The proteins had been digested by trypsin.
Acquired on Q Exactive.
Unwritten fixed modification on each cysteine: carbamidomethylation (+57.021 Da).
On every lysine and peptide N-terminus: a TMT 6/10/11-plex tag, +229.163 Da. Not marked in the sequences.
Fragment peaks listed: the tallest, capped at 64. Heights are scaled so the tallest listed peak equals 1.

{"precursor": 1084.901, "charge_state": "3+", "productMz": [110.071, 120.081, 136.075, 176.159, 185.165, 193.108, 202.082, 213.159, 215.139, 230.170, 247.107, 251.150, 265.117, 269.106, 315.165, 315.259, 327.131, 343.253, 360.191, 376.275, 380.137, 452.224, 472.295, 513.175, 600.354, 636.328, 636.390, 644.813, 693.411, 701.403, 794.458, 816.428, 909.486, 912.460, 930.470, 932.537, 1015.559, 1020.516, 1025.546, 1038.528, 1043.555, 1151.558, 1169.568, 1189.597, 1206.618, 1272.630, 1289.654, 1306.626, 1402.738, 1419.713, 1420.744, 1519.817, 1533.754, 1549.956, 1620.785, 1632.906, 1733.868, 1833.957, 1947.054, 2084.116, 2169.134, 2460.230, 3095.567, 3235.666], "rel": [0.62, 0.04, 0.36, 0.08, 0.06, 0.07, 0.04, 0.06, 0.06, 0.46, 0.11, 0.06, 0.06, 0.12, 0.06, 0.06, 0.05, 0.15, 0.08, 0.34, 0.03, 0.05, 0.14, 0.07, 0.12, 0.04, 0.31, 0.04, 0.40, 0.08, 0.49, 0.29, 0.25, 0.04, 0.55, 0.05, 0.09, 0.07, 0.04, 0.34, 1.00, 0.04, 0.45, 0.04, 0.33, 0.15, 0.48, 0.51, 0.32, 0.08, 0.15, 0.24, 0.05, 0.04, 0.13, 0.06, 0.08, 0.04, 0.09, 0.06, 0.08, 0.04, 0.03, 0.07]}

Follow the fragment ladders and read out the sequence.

Precursor record: m/z 1084.901 | charge 3+ | neutral mass 3251.681 Da.

y ladder from the C-terminus, baseline water + proton = 19.018:
y1 376.275: +357.257 = K(+229.16)
y3 636.390: +260.115 = a gap that could be L/I + M(+15.99), or P + Y
y4 693.411: +57.021 = G
y5 794.458: +101.047 = T
y6 909.486: +115.028 = D
y7 1038.528: +129.042 = E
y8 1169.568: +131.040 = M
y9 1306.626: +137.058 = H
y10 1419.713: +113.087 = L/I
y11 1533.754: +114.041 = N
y12 1620.785: +87.031 = S
y13 1733.868: +113.083 = L/I
Gap between the last y ion and the whole peptide (MH+): 1518.82 = a gap of unknown composition

b ions: N-terminus first, starting mass one proton (1.007):
b1 343.253: +342.246 = L/I with the terminal +229.16
b2 472.295: +129.042 = E
b3 600.354: +128.059 = Q
b4 701.403: +101.049 = T
b5 816.428: +115.025 = D
b6 930.470: +114.042 = N
b7 1043.555: +113.085 = L/I
b8 1206.618: +163.063 = Y
b10 1420.744: +214.126 = a gap that could be L/I + T
b11 1519.817: +99.073 = V
b12 1632.906: +113.089 = L/I
b(n) 1947.054: +314.148 = a gap that could be Q + W
b(n) 2084.116: +137.062 = H

So far the sequence reads LEQTDNLY[gap 214.126]VLSNLHMEDTG[gap 260.115]K, with masses in place of the unread parts. I and L are not distinguished.

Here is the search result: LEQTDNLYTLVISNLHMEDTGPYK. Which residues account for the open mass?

214.126: TL, 214.132 by calculation
260.115: PY, 260.116 by calculation
Its calculated mass is 3251.679 Da, and the precursor gives 3251.681.

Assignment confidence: 0.99
Peak identities:
immonium H 110.071
immonium Y 136.075
internal LV-CO 185.165
internal SN 202.082
internal LV 213.159
internal TL 215.139
cleaved tag 230.170
internal YT-H2O 247.107
internal LH 251.150
internal YT 265.117
internal HM 269.106
internal ISN 315.165
a1 315.259
b1 343.253
y1 376.275
internal SNLH 452.224
b2 472.295
internal HMED 513.175
b3 600.354
y3 636.390
y9-H2O^2 644.813
y4 693.411
b4 701.403
y5 794.458
b5 816.428
y6 909.486
b6-H2O 912.460
b6 930.470
a7 1015.559
y7-H2O 1020.516
b7-H2O 1025.546
y7 1038.528
b7 1043.555
y8-H2O 1151.558
y8 1169.568
b8-NH3 1189.597
b8 1206.618
b9-H2O 1289.654
y9 1306.626
b10-H2O 1402.738
y10 1419.713
b10 1420.744
b11 1519.817
y11 1533.754
y12 1620.785
b12 1632.906
y13 1733.868
b15 1947.054
b16 2084.116